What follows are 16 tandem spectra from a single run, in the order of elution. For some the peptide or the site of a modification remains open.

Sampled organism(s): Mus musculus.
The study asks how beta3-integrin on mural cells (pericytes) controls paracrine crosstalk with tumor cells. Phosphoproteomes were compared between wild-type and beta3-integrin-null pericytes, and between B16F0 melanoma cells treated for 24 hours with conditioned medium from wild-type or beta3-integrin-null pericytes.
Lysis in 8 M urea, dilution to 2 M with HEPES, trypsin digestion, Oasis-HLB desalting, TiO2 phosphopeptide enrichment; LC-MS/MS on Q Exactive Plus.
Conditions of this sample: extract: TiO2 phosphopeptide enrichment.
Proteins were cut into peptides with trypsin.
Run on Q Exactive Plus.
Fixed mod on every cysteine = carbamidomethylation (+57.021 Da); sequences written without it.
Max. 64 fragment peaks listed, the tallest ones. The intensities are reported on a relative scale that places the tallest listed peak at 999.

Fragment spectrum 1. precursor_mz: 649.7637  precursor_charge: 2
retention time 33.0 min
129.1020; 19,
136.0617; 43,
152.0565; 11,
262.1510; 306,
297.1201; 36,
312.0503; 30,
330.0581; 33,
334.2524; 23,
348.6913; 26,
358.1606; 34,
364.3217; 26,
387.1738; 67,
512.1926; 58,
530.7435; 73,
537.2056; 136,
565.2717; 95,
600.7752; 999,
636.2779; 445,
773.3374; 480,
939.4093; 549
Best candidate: S[Phospho]ASSLHVCDSR, fairly confident
Modifications: phosphorylation on S1; Share of listed intensity explained: 92%; Backbone bonds with an ion: 5 of 10; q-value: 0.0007; Precursor neutral mass: 1297.513 Da
Fragment ions:
y2	262.1510
y6++	387.1738
internal HVCD	512.1926
y9++	530.7435
y4	537.2056
b6-H3PO4	565.2717
precursor-H3PO4++	600.7752
y5	636.2779
y6	773.3374
b9-H3PO4	939.4093

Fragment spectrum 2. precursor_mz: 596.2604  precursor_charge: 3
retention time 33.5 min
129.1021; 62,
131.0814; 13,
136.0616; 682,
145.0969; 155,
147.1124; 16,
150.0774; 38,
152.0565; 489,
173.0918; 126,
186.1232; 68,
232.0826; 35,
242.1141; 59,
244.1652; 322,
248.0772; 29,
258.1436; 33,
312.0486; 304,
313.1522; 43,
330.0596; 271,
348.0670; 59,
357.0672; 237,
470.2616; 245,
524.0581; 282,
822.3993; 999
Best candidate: TAS[Phospho]AVAGKTPDAS[Phospho]PEPK, tentative; alternatively TASAVAGKT[Phospho]PDAS[Phospho]PEPK, doubtful
These differ only in where the modification sits.
Precursor neutral mass: 1785.759 Da
Fragment ions, assuming the first:
y1-H2O	129.1021
a2	145.0969
y1	147.1124
b2	173.0918
internal GK	186.1232
b3-H3PO4	242.1141
y2	244.1652
b4-H3PO4	313.1522
y4	470.2616
y8-H3PO4	822.3993

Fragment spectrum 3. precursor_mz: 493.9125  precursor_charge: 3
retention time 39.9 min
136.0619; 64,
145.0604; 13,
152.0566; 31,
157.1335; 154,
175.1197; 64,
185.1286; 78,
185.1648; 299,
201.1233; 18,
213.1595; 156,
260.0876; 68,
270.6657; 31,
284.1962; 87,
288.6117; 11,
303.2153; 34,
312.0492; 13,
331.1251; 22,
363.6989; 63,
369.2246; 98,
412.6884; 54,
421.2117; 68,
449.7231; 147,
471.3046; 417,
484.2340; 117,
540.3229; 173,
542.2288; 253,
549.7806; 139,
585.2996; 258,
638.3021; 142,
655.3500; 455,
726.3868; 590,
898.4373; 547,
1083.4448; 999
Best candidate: VIAISGDADS[Phospho]PAKR, confident
Modifications: phosphorylation on S10; Share of listed intensity explained: 94%; Backbone bonds with an ion: 8 of 13; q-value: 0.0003; Precursor neutral mass: 1478.716 Da
Fragment ions:
internal SG	145.0604
internal IA-CO	157.1335
y1	175.1197
internal IA	185.1286
a2	185.1648
internal IS	201.1233
b2	213.1595
internal SGD	260.0876
y5-H3PO4++	270.6657
b3	284.1962
y2	303.2153
internal SGDA	331.1251
y7-H3PO4++	363.6989
y7++	412.6884
y8-H3PO4++	421.2117
y9-H3PO4++	449.7231
y4	471.3046
y5-H3PO4	540.3229
y10++	542.2288
y11-H3PO4++	549.7806
y12-H3PO4++	585.2996
y5	638.3021
y6-H3PO4	655.3500
y7-H3PO4	726.3868
y9-H3PO4	898.4373
y10	1083.4448

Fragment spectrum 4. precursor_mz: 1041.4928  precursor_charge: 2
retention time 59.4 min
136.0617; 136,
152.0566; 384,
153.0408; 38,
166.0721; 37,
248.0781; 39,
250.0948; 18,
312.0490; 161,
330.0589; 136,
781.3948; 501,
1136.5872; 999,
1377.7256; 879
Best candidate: NGS[Phospho]PTPAGALAGGAVGPPGGPGSR, doubtful; alternatively NGSPT[Phospho]PAGALAGGAVGPPGGPGSR, doubtful
These differ only in where the modification sits.
Precursor neutral mass: 2080.971 Da
Fragment ions, assuming the first:
y9	781.3948
y14	1136.5872
y17	1377.7256

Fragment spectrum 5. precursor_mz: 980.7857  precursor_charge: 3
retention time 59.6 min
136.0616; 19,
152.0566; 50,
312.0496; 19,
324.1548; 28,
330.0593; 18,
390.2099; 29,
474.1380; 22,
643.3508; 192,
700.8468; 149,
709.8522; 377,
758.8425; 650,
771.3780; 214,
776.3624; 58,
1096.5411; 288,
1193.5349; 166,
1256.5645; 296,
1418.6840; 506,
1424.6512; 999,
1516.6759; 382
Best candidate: ANTLSHFPVECPAPPEPAQSS[Phospho]PGVSQR, leaning; alternatively ANTLSHFPVECPAPPEPAQS[Phospho]SPGVSQR, doubtful
These differ only in where the modification sits.
Precursor neutral mass: 2939.335 Da
Fragment ions, assuming the first:
internal PPE	324.1548
y3	390.2099
y6	643.3508
y14-H3PO4++	709.8522
y14++	758.8425
b7	771.3780
b10	1096.5411
y11	1193.5349
b11	1256.5645
b13	1424.6512
y14	1516.6759

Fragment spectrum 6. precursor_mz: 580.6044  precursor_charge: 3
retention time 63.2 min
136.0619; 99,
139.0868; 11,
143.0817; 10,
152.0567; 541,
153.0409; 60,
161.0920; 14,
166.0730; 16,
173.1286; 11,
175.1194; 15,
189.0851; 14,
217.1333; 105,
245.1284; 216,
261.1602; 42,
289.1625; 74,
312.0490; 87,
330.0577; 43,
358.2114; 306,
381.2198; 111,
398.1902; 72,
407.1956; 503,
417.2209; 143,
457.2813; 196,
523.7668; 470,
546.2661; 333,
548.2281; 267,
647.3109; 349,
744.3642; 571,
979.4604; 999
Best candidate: STPFIVPSS[Phospho]PTEQGGR, fairly confident; alternatively STPFIVPS[Phospho]SPTEQGGR, doubtful
These differ only in where the modification sits.
Modifications: phosphorylation on S9; Share of listed intensity explained: 55%; Backbone bonds with an ion: 8 of 15; Precursor neutral mass: 1738.791 Da
Fragment ions, assuming the first:
a2	161.0920
y1	175.1194
b2	189.0851
internal PF-CO	217.1333
internal PF	245.1284
internal FI	261.1602
y3	289.1625
internal PFI	358.2114
y8-H3PO4++	407.1956
y4	417.2209
internal PFIV	457.2813
y5	546.2661
y10++	548.2281
y6	647.3109
y7	744.3642

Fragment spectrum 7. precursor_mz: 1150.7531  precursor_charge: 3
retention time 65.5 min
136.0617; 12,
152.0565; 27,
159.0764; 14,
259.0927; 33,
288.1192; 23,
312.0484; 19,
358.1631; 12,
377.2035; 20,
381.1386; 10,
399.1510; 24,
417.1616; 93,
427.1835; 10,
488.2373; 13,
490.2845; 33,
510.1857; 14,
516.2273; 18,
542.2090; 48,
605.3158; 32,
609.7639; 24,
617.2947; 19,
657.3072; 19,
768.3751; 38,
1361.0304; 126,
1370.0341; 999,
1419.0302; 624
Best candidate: SAEEVPDDVDMEGNKES[Phospho]DDS[Phospho]DEEYDLTEK, fairly confident
Modifications: phosphorylation on S17 and phosphorylation on S20; Share of listed intensity explained: 43%; Backbone bonds with an ion: 8 of 28; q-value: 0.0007; Precursor neutral mass: 3449.237 Da
Fragment ions:
b2	159.0764
b3	288.1192
internal EEV	358.1631
y3	377.2035
b4-H2O	399.1510
b4	417.1616
internal VPDD	427.1835
a5	488.2373
y4	490.2845
b5	516.2273
internal PDDVD	542.2090
y5	605.3158
y6	768.3751
y24-H3PO4++	1419.0302

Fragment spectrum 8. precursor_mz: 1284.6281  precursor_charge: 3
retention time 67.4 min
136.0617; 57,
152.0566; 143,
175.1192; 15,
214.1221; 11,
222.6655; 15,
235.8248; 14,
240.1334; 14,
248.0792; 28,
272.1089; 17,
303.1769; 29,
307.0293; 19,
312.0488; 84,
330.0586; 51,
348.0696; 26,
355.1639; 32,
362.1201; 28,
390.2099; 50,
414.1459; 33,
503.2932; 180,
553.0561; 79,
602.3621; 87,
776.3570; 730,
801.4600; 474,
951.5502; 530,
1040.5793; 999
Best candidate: ALEKPVLAEPQEPAASVDTAGPEPSCS[Phospho]PAAGAAVLSQR, tentative; alternatively ALEKPVLAEPQEPAASVDTAGPEPS[Phospho]CSPAAGAAVLSQR, doubtful
These differ only in where the modification sits.
Precursor neutral mass: 3850.862 Da
Fragment ions, assuming the first:
y1	175.1192
internal PAA	240.1334
y2	303.1769
internal EPQ	355.1639
y3	390.2099
y4	503.2932
y5	602.3621
y15++	776.3570
y8	801.4600
b9	951.5502
y11	1040.5793

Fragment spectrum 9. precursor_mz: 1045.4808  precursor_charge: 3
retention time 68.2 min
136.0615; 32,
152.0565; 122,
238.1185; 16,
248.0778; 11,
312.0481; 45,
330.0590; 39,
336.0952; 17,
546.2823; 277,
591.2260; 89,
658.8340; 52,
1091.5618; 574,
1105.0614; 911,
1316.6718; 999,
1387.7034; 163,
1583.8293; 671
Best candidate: S[Phospho]PAPAFCDPPACSLPVAPQPPQHLSEAGR, tentative
Precursor neutral mass: 3133.421 Da
Fragment ions:
b3-H3PO4	238.1185
b3	336.0952
y10++	546.2823
internal PAFCD	591.2260
y12++	658.8340
y10	1091.5618
y21++	1105.0614
y12	1316.6718
y13	1387.7034
y15	1583.8293

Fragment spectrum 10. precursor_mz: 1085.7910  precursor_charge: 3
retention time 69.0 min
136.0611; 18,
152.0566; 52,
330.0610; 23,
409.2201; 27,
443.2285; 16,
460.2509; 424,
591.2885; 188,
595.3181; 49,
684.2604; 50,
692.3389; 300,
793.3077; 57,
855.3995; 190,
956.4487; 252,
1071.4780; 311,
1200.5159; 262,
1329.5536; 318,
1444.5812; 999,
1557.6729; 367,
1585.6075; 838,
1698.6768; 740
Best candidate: THAVSVSETDDY[Phospho]AEIIDEEDTYTMPSTR, tentative; alternatively THAVSVS[Phospho]ETDDYAEIIDEEDTYTMPSTR, doubtful; alternatively THAVSVSET[Phospho]DDYAEIIDEEDTYTMPSTR, doubtful
These differ only in where the modification sits.
Precursor neutral mass: 3254.351 Da
Fragment ions, assuming the first:
b4	409.2201
y4-NH3	443.2285
y4	460.2509
y5	591.2885
b6	595.3181
b12-H2O++	684.2604
y6	692.3389
b14++	793.3077
y7	855.3995
y8	956.4487
y9	1071.4780
y10	1200.5159
y11	1329.5536
y12	1444.5812
y13	1557.6729
b14	1585.6075
b15	1698.6768

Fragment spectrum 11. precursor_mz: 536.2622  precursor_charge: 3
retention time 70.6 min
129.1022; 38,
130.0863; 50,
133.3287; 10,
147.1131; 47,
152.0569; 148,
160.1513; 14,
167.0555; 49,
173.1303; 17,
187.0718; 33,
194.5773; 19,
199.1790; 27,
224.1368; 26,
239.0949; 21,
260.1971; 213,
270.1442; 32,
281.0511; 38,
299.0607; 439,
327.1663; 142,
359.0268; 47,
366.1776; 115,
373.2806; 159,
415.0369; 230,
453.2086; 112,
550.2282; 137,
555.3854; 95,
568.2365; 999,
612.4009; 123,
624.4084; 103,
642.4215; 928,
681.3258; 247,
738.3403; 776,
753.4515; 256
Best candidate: DLHSDLGESS[Phospho]LILK, fairly confident; alternatively DLHSDLGES[Phospho]SLILK, doubtful
These differ only in where the modification sits.
Modifications: phosphorylation on S10; Share of listed intensity explained: 69%; Backbone bonds with an ion: 8 of 13; Precursor neutral mass: 1605.765 Da
Fragment ions, assuming the first:
y1-H2O	129.1022
y1-NH3	130.0863
y1	147.1131
internal GE	187.0718
y2	260.1971
b3	366.1776
y3	373.2806
b4	453.2086
b5-H2O	550.2282
y5-H3PO4	555.3854
b5	568.2365
y6-H3PO4	642.4215
b6	681.3258
b7	738.3403

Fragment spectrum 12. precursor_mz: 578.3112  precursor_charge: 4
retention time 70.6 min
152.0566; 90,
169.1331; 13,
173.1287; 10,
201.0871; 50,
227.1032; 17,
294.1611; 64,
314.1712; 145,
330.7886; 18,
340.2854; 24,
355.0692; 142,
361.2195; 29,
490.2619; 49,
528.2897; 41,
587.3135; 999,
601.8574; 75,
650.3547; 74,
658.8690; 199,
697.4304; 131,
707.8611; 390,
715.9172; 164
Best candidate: RLEGLKPLS[Phospho]PENLPVPEVSR, fairly confident
Modifications: phosphorylation on S9; Share of listed intensity explained: 72%; Backbone bonds with an ion: 5 of 19; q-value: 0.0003; Precursor neutral mass: 2309.216 Da
Fragment ions:
internal PE	227.1032
y5++	294.1611
y3	361.2195
y4	490.2619
y5	587.3135
internal PENLPV	650.3547
b12-H3PO4++	658.8690
b6	697.4304
b12++	707.8611

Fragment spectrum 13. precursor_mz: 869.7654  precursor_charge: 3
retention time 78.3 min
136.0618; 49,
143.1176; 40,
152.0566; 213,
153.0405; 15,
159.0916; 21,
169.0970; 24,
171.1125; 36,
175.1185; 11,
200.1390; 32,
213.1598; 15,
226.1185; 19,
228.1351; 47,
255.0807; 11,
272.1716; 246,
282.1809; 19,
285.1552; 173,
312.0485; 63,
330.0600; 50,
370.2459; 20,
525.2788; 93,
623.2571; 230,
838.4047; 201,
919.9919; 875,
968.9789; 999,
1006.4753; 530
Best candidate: GLNLDGTPALSTLGGFSPASKPSS[Phospho]PR, leaning; alternatively GLNLDGTPALSTLGGFSPASKPS[Phospho]SPR, doubtful
These differ only in where the modification sits.
Precursor neutral mass: 2606.274 Da
Fragment ions, assuming the first:
a2	143.1176
internal PA	169.0970
b2	171.1125
y1	175.1185
internal LN-CO	200.1390
internal LN	228.1351
y2	272.1716
internal PAL	282.1809
b3	285.1552
y5-H3PO4	525.2788
y5	623.2571
y19-H3PO4++	919.9919
y19++	968.9789
y9	1006.4753

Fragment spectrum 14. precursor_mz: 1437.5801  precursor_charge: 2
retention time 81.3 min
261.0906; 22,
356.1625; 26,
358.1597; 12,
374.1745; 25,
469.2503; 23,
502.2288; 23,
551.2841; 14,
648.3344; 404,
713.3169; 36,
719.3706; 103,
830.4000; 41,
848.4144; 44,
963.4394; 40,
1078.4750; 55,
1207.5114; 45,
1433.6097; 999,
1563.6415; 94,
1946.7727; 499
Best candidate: EMLLEDVGS[Phospho]EEEPEEDDEAPFQEK, fairly confident
Modifications: phosphorylation on S9; Share of listed intensity explained: 96%; Backbone bonds with an ion: 11 of 23; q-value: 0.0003; Precursor neutral mass: 2873.146 Da
Fragment ions:
b2	261.0906
b3-H2O	356.1625
internal LED	358.1597
b3	374.1745
b4-H2O	469.2503
internal PFQE	502.2288
y4	551.2841
y5	648.3344
b6-H2O	713.3169
y6	719.3706
b7	830.4000
y7	848.4144
y8	963.4394
y9	1078.4750
y10	1207.5114
y12	1433.6097
y17-H3PO4	1946.7727

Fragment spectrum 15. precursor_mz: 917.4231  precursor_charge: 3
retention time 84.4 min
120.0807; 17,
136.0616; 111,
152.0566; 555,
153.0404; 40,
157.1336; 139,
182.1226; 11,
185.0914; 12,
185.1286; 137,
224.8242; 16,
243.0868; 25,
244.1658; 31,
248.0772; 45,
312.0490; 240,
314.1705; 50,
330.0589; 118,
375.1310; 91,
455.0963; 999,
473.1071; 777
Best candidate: ALEAELDAQHLSETFDNIDNLS[Phospho]PK, tentative
Precursor neutral mass: 2749.247 Da
Fragment ions:
imm. F	120.0807
a2	157.1336
b2	185.1286
y2	244.1658
b3	314.1705

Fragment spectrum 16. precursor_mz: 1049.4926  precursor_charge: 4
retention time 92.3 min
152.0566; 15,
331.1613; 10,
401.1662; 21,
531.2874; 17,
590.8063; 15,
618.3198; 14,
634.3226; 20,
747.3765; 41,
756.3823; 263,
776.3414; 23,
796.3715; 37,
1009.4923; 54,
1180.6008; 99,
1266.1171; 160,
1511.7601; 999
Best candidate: TTQVSTS[Phospho]PAHGVTVMSPSTDIFDMIPFSPISHQSPTSAR, doubtful; alternatively TTQVSTSPAHGVTVMS[Phospho]PSTDIFDMIPFSPISHQSPTSAR, doubtful; alternatively TTQVS[Phospho]TSPAHGVTVMSPSTDIFDMIPFSPISHQSPTSAR, doubtful
These differ only in where the modification sits.
Precursor neutral mass: 4193.941 Da
Fragment ions, assuming the first:
b3	331.1613
internal PSTD	401.1662
y5	531.2874
y11++	590.8063
y12++	634.3226
y14-H2O++	747.3765
y14++	756.3823
y18++	1009.4923
y11	1180.6008
y23++	1266.1171
y14	1511.7601